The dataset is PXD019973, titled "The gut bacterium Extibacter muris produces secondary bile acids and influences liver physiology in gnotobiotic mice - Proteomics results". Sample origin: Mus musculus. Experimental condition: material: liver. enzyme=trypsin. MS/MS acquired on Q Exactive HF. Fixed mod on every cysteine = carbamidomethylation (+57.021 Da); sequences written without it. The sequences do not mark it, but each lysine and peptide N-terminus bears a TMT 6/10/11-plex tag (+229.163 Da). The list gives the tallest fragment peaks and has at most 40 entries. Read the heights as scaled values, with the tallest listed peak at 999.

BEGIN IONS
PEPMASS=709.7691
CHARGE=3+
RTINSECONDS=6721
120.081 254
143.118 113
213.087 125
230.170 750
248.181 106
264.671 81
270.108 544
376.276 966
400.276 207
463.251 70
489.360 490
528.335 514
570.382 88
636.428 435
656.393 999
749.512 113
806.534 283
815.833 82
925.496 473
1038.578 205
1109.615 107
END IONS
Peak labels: 376.276 [y1], 489.360 [y2], 636.428 [y3], 749.512 [y4], 806.534 [y5], 400.276 [b2], 528.335 [b3], 656.393 [b4], 925.496 [b7], 1038.578 [b8], 1109.615 [b9], 213.087 [int PD], 270.108 [int PDG], 120.081 [imm F], 230.170 [intact tag]
ID: AVQQPDGLAVLGIFLK
Confidence: 99%
Competing matches: none found
Explained intensity: 92%; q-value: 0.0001; From protein: Carbonic anhydrase 2 (Ca2, P00920); Position in protein: 133-148; Protein's organism: Mus musculus; Order taken from the database: A1-V2, P5-G7, V10-L11